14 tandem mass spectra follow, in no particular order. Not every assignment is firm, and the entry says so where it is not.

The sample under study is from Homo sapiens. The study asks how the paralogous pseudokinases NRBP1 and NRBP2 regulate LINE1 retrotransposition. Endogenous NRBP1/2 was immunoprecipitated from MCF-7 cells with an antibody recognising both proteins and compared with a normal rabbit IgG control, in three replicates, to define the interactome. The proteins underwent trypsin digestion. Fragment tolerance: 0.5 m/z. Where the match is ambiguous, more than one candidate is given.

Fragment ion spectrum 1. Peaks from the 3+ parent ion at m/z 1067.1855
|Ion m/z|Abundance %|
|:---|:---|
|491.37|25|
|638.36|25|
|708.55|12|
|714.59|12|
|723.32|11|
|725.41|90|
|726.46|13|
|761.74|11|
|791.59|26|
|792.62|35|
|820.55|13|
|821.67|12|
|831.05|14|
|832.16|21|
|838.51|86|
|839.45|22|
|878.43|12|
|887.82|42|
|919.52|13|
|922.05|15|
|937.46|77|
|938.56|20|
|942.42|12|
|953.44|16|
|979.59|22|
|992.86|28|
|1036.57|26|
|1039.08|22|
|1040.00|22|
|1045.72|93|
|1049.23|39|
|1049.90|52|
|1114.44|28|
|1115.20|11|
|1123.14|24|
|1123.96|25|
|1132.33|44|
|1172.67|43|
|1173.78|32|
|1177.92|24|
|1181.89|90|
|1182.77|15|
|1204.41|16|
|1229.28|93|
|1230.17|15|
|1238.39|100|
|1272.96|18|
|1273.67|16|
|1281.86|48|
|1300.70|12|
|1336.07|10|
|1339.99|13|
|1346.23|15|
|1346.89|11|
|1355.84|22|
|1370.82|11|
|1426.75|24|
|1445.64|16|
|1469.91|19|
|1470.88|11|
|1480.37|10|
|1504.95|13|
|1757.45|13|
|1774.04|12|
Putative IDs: {"QLYEEEIRE(+14.02)LQSQISDTSVVLSM(+15.99)DNSR": 0.25, "QLYEEE(+14.02)IRELQSQISDTSVVLSM(+15.99)DNSR": 0.20, "QLYEE(+14.02)EIRELQSQISDTSVVLSM(+15.99)DNSR": 0.20, "QLYE(+14.02)EEIRELQSQISDTSVVLSM(+15.99)DNSR": 0.20}
Too few site-determining ions to place the modification firmly.
Peak identities for the leading candidate:
- y4, 491.37
- y5, 638.36
- y6, 725.41
- y6 M+1, 726.46
- b6, 792.62
- y7-H2O, 820.55
- b13^2+, 831.05
- y7, 838.51
- y7 M+1, 839.45
- b14^2+, 887.82
- y8-H2O, 919.52
- b15-H2O^2+, 922.05
- y8, 937.46
- y8 M+1, 938.56
- b16-H2O^2+, 979.59
- y9, 1036.57
- b17^2+, 1039.08
- b19-H2O^2+, 1123.14
- b19^2+, 1132.33
- b20-H2O^2+, 1172.67
- b20^2+, 1181.89
- b21-H2O^2+, 1229.28
- b21^2+, 1238.39
- b22-H2O^2+, 1272.96
- b22^2+, 1281.86
- b10-NH3, 1300.70
- b23-H2O^2+, 1346.23
- y13, 1426.75
- b25^2+, 1469.91
- b14, 1774.04

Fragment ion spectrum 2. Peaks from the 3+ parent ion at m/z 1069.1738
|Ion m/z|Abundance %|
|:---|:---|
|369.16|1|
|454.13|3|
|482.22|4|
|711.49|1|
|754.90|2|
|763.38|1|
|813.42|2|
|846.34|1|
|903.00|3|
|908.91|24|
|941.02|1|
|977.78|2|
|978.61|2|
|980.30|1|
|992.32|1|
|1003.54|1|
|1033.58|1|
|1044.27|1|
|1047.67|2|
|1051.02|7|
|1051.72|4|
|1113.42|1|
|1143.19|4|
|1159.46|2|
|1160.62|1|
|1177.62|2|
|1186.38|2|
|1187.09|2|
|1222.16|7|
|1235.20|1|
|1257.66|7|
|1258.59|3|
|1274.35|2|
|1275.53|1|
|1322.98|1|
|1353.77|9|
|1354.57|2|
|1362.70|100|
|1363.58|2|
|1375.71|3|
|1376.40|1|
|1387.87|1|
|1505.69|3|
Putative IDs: {"(+26.02)-VADGLPLAASM(+15.99)QEDEQSGRDLQQYQSQAK": 0.35}
Peak identities:
- b5, 482.22
- y13^2+, 754.90
- y24^3+, 908.91
- y19^2+, 1143.19
- y20^2+, 1186.38
- y21^2+, 1222.16
- y22^2+, 1257.66
- y24-H2O^2+, 1353.77
- y24^2+, 1362.70
- y27^2+, 1505.69

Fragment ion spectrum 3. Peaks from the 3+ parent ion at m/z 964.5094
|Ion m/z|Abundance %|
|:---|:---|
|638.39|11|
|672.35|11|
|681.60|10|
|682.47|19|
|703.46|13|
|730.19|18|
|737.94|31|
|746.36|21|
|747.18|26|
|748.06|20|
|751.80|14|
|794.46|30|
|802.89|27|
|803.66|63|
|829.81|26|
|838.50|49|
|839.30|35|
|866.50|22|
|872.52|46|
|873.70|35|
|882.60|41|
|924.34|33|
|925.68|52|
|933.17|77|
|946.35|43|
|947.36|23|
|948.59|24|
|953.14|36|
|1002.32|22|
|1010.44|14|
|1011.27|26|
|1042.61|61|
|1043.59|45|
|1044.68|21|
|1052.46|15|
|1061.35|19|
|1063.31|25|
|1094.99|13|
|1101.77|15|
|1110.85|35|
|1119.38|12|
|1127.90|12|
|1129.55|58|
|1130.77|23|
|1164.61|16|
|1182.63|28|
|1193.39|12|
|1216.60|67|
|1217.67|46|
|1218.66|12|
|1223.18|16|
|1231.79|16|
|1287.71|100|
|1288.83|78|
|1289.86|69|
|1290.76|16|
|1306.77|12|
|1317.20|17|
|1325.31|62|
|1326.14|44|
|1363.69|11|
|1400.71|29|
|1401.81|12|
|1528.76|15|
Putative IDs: {"KNHEEEVKGLQAQIASSGLTVE(+14.02)VDAPK": 0.75, "KNHEEEVKGLQAQIASSGLTVEVD(+14.02)APK": 0.10}
Too few site-determining ions to place the modification firmly.
Peak identities for the leading candidate:
- y6, 672.35
- b12^2+, 682.47
- b13^2+, 746.36
- b14^2+, 802.89
- b15^2+, 838.50
- b7, 866.50
- y8, 872.52
- b17^2+, 925.68
- b19^2+, 1010.44
- y10, 1042.61
- y10 M+1, 1043.59
- b20^2+, 1061.35
- y21^2+, 1063.31
- b21-H2O^2+, 1101.77
- b21^2+, 1110.85
- y22^2+, 1127.90
- y11, 1129.55
- b10, 1164.61
- y12, 1216.60
- y12 M+1, 1217.67
- b23^2+, 1231.79
- y13, 1287.71
- y13 M+1, 1288.83
- y25^2+, 1325.31
- b12, 1363.69
- y14, 1400.71
- y14 M+1, 1401.81
- y15, 1528.76

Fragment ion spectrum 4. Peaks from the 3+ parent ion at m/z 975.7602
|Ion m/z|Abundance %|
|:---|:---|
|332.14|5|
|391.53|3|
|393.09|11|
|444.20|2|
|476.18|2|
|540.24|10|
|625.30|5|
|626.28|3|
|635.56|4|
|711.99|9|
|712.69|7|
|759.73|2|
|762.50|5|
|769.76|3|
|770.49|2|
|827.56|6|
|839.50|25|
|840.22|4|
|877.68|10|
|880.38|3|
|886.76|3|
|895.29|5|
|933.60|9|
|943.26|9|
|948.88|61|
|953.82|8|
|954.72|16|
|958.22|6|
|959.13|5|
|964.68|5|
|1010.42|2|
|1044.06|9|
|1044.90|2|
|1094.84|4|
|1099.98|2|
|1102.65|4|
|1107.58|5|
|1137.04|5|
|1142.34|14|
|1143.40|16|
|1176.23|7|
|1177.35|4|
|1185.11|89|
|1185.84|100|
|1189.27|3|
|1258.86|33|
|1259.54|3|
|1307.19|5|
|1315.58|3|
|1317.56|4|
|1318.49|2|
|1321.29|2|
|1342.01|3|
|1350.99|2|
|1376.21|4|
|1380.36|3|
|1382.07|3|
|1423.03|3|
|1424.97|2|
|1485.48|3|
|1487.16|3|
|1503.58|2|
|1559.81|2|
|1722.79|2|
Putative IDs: {"QPAIM(+15.99)PGQSYGLEDGSC(+57.02)SYKDFSESR": 0.40}
Peak identities:
- b4-NH3, 393.09
- b5-NH3, 540.24
- y5, 625.30
- y5 M+1, 626.28
- y12^2+, 711.99
- b8, 839.50
- y18^2+, 1044.06
- b21-H2O^2+ or b21-NH3^2+, 1142.34
- y21^2+, 1185.11
- y22^2+, 1258.86
- b12, 1259.54
- b25^2+, 1376.21
- b14, 1503.58

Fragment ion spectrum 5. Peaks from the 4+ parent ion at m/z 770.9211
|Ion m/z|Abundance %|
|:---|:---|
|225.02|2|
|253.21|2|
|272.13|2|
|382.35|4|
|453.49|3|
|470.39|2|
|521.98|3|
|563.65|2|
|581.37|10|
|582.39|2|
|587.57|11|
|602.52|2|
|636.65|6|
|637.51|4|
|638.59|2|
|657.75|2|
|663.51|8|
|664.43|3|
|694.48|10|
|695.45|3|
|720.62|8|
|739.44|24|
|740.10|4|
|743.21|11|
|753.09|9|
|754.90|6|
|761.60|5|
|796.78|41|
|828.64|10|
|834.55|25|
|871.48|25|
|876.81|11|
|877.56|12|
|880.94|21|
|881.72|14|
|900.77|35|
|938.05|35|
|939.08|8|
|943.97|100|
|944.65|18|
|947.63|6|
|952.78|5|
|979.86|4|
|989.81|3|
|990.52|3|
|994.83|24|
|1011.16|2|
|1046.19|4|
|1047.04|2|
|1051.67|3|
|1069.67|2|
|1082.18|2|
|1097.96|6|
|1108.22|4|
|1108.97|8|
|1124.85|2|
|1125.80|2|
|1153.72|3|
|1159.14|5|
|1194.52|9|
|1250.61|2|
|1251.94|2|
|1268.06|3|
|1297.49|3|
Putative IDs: {"(+26.02)-LLEAQIATGGIIDPVHSHRVPVDVAYQR": 0.80}
Peak identities:
- b2, 253.21
- b3, 382.35
- b4, 453.49
- b5, 581.37
- b5 M+1, 582.39
- y15^3+, 587.57
- y17^3+, 663.51
- b6, 694.48
- b6 M+1, 695.45
- y20^3+, 739.44
- y22^3+, 796.78
- y23^3+, 834.55
- b17^2+ or y15-H2O^2+, 871.48
- y24^3+, 876.81
- y15^2+, 880.94
- y25^3+, 900.77
- y16^2+, 938.05
- y26^3+, 943.97
- y8, 947.63
- y17^2+, 994.83
- y20^2+, 1108.22
- y22^2+, 1194.52

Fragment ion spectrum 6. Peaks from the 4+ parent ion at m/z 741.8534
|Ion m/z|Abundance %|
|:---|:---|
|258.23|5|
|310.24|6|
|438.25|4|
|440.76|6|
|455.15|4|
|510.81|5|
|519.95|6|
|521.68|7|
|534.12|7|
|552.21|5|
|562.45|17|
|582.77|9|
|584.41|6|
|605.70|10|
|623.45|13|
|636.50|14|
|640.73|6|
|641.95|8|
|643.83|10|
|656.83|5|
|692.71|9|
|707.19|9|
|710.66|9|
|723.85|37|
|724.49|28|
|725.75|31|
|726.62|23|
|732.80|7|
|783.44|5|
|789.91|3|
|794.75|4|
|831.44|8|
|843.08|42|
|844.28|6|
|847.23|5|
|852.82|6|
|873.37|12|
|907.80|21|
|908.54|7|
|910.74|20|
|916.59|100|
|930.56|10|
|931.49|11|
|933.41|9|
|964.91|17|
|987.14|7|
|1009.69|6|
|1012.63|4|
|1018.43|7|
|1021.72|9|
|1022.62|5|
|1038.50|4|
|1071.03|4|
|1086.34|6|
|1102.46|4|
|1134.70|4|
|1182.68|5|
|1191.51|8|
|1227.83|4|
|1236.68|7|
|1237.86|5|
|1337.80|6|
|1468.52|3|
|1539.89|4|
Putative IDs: {"AM(+31.99)EEMNGKDLEGENIEIVFAKPPDQK": 0.55, "AMEEM(+31.99)NGKDLEGENIEIVFAKPPDQK": 0.30}
Too few site-determining ions to place the modification firmly.
Peak identities for the leading candidate:
- y2-NH3, 258.23
- y15^3+, 562.45
- y5, 584.41
- y16^3+, 605.70
- y11^2+, 636.50
- b11^2+, 640.73
- y19^3+, 723.85
- y7, 783.44
- y15^2+, 843.08
- y16^2+, 907.80
- y24^3+, 910.74
- y8, 930.56
- y18^2+, 1021.72
- b9, 1038.50
- y22^2+, 1236.68

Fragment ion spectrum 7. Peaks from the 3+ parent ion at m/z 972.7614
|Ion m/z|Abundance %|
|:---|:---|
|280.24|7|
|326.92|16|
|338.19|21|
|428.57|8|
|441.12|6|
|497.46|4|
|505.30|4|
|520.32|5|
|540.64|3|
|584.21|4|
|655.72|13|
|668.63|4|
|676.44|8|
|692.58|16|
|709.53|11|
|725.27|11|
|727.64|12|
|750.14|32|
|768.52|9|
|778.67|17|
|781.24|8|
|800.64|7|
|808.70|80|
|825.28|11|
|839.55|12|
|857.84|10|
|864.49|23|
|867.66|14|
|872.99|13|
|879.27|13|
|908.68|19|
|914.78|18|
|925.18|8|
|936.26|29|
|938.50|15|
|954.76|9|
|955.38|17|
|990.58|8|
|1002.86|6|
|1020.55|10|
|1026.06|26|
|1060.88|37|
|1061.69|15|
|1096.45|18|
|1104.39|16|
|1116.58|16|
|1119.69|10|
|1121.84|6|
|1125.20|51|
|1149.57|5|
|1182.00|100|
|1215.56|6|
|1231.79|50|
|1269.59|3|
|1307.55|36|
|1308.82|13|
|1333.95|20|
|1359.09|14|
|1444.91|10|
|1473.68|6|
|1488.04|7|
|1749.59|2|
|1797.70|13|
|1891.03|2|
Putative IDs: {"YYEVLGAAATTDYN(+0.98)NNHEGREEDQR": 0.50, "YYEVLGAAATTDYNN(+0.98)NHEGREEDQR": 0.30, "YYEVLGAAATTDYNNN(+0.98)HEGREEDQR": 0.15}
Too few site-determining ions to place the modification firmly.
Peak identities for the leading candidate:
- b2, 326.92
- b10^2+, 520.32
- y5, 676.44
- y11^2+, 692.58
- b6, 725.27
- y12^2+, 750.14
- a7, 768.52
- a8, 839.55
- y23^3+, 864.49
- b8, 867.66
- b24^3+, 914.78
- b9, 938.50
- y18^2+, 1060.88
- y19^2+, 1096.45
- y20^2+, 1125.20
- y21^2+, 1182.00
- y10, 1269.59
- b23^2+, 1307.55

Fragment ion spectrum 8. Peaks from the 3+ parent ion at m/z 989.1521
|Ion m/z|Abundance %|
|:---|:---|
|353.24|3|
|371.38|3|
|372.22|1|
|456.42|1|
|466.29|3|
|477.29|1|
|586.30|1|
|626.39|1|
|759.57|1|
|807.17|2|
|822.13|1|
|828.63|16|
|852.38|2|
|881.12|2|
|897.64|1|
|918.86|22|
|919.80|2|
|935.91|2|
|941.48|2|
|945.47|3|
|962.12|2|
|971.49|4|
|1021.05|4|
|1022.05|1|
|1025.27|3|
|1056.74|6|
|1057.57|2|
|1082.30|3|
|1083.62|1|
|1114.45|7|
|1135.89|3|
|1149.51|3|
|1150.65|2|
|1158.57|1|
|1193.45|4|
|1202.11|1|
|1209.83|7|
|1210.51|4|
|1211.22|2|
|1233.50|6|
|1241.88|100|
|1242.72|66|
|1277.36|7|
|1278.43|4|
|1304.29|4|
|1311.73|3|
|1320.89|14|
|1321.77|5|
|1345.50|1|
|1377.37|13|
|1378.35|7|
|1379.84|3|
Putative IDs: no confident match

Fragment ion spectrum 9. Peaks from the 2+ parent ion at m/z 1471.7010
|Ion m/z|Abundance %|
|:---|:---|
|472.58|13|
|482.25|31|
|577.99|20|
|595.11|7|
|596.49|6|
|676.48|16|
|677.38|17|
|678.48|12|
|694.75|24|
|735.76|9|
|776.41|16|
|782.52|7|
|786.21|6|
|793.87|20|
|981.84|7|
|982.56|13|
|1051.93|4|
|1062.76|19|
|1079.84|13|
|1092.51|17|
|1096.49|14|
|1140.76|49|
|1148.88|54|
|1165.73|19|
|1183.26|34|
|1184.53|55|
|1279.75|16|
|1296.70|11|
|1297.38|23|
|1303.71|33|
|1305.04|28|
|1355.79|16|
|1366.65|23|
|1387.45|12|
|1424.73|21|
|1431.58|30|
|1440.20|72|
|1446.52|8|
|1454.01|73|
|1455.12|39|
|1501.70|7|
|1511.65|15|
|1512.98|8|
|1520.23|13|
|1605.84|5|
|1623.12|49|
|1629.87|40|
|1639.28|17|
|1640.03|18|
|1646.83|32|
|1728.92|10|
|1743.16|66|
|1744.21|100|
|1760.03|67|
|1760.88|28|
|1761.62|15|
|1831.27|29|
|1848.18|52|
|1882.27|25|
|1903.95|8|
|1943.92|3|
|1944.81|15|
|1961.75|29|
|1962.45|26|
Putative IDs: {"QLYEEEIRELQSQISDTSVVLSM(+15.99)DN": 0.99}
Cleavage: one end was not made by the enzyme
Peak identities:
- y4, 482.25
- y5, 595.11
- y6-H2O, 676.48
- y6-NH3, 677.38
- y7-NH3, 776.41
- y10, 1096.49
- y20^2+, 1140.76
- y11, 1183.26
- y12-NH3, 1279.75
- y12, 1296.70
- b10, 1303.71
- y13, 1424.73
- b11, 1431.58
- b12-NH3, 1501.70
- y14, 1511.65
- b13-NH3, 1629.87
- y15, 1640.03
- b13, 1646.83
- b14, 1760.03
- b14 M+1, 1760.88
- b16-H2O, 1943.92
- b16, 1961.75

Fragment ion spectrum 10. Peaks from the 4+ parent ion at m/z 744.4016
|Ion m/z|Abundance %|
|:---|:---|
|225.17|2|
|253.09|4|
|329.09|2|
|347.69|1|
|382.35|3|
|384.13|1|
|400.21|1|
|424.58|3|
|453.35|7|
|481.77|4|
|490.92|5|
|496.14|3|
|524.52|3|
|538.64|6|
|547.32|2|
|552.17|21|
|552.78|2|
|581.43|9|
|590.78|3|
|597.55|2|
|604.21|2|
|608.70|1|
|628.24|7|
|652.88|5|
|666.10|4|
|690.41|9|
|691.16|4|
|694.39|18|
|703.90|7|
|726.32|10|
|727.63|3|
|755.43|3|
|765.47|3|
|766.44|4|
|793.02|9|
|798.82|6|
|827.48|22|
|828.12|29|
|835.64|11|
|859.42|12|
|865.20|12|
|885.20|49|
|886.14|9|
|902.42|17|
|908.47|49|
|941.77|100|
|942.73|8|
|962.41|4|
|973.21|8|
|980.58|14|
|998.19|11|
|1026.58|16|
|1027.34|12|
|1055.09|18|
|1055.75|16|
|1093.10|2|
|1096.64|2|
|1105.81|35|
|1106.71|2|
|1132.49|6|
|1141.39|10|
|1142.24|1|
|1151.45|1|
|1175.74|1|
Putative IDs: {"(+26.02)-LLEAQIATGGIIDPEESHRLPVEVAYK": 0.90}
Peak identities:
- a2, 225.17
- b2, 253.09
- b3, 382.35
- b4, 453.35
- y14^3+, 552.17
- b5, 581.43
- y16^3+, 628.24
- y6-H2O, 690.41
- b6, 694.39
- y19^3+, 703.90
- b7, 765.47
- y14^2+, 827.48
- y24^3+, 865.20
- y15^2+, 885.20
- y25^3+, 908.47
- y16^2+, 941.77
- b10, 980.58
- y17^2+, 998.19
- y18^2+, 1026.58
- y19^2+, 1055.09
- y20^2+, 1105.81
- y21^2+, 1141.39

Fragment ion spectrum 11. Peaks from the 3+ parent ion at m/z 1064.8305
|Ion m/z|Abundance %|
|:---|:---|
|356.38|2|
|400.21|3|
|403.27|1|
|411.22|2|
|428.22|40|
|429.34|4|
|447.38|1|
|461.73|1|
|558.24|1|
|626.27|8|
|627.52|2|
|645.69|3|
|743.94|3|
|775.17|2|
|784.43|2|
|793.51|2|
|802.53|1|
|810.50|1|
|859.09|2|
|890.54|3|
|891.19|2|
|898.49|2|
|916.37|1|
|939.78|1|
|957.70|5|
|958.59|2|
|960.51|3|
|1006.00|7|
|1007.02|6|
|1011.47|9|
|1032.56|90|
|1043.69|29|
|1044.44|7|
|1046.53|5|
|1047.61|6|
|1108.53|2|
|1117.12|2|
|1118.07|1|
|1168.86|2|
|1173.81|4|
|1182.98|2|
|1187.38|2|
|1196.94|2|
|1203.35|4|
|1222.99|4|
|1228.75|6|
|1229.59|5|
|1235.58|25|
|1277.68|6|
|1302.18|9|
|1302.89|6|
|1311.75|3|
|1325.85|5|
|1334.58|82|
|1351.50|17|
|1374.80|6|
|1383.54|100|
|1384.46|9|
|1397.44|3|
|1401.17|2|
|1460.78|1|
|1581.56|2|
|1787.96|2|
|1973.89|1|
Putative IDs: {"RVGDPPQPLPEEPM(+15.99)EVQGAERAS(+79.97)PEPQR": 0.75}
Peak identities:
- y3, 400.21
- b4, 428.22
- b4 M+1, 429.34
- y5, 626.27
- y6-H2O, 775.17
- y6, 793.51
- y16-H3PO4^2+, 890.54
- b9, 960.51
- precursor-H3PO4^3+, 1032.56
- y19^2+, 1117.12
- y20^2+, 1173.81
- b23-H3PO4^2+, 1235.58
- y23^2+, 1334.58
- y24^2+, 1383.54

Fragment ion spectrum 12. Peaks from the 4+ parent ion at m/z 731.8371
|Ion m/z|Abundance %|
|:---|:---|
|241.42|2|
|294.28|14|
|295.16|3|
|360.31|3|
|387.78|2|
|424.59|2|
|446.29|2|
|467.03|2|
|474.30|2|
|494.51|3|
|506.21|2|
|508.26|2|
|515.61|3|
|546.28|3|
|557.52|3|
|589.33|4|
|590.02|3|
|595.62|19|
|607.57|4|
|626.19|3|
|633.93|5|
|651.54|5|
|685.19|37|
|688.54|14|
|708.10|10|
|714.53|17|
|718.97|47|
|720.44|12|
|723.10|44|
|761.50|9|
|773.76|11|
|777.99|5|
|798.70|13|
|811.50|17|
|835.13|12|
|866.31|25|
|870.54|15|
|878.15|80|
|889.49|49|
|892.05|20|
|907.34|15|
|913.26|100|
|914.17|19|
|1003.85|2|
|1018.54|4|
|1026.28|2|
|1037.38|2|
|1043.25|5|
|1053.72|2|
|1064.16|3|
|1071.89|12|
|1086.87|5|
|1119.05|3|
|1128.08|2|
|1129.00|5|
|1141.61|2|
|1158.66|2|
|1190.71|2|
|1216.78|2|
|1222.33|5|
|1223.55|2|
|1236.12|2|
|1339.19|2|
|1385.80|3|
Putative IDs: {"STAGDTHLGGEDFDNRM(+15.99)VNHFIAEFK": 0.60, "STAGDTHLGGEDFDNRMVNH(+15.99)FIAEFK": 0.10}
Too few site-determining ions to place the modification firmly.
Peak identities for the leading candidate:
- y2, 294.28
- y5-H2O, 589.33
- y14^3+, 595.62
- y15^3+, 633.93
- y12^2+, 761.50
- b21^3+, 773.76
- b23^3+, 835.13
- y22^3+, 870.54
- b24^3+, 878.15
- y23^3+, 889.49
- y17^2+, 1043.25
- y18^2+, 1071.89
- y19-H2O^2+, 1119.05
- y19^2+, 1128.08
- b12, 1141.61

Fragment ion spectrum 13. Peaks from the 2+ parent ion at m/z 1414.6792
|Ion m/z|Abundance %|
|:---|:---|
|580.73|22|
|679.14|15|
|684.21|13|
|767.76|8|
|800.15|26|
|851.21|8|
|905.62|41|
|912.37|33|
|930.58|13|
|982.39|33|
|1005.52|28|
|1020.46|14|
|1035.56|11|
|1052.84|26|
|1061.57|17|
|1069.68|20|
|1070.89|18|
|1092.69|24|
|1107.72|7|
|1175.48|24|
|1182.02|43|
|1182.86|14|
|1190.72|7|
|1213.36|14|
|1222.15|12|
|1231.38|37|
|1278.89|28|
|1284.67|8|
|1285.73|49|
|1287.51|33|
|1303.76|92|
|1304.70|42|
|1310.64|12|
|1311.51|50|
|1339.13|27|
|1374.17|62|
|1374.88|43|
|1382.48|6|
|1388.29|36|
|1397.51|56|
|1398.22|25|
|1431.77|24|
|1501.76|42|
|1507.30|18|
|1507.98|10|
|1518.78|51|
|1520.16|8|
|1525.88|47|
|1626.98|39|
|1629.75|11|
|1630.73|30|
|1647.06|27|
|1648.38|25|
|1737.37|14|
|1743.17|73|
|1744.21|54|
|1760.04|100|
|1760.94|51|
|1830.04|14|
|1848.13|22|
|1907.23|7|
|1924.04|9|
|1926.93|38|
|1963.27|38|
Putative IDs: {"QLYEEEIRELQSQISDTSVVLSM(+15.99)D": 0.98}
Cleavage: one end was not made by the enzyme
Peak identities:
- b7, 905.62
- y9, 982.39
- b8, 1061.57
- y10, 1069.68
- b9, 1190.72
- b21^2+, 1231.38
- b10-H2O, 1285.73
- b10, 1303.76
- b10 M+1, 1304.70
- y12, 1310.64
- y13, 1397.51
- b11, 1431.77
- b12, 1518.78
- y14, 1525.88
- b13-NH3, 1629.75
- b13, 1647.06
- b14, 1760.04
- b14 M+1, 1760.94
- b15-NH3, 1830.04
- y17-NH3, 1907.23
- y17, 1924.04

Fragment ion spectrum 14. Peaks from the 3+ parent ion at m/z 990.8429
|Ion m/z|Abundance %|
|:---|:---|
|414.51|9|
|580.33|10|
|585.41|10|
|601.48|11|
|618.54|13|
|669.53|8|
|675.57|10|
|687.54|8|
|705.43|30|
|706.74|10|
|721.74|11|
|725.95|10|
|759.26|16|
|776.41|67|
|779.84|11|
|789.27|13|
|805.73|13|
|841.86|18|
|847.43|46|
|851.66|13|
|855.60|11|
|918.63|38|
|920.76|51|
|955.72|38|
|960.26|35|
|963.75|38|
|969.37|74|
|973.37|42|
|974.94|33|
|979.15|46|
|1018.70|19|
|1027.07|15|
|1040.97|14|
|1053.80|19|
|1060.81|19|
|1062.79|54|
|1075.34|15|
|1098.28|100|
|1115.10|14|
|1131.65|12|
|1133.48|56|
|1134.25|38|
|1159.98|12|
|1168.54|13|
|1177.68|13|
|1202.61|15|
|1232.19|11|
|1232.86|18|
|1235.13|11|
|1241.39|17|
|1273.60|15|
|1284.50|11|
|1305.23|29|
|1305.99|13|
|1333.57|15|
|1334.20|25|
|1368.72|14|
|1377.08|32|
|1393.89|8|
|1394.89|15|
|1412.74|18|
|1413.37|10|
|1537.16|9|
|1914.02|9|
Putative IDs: no reliable match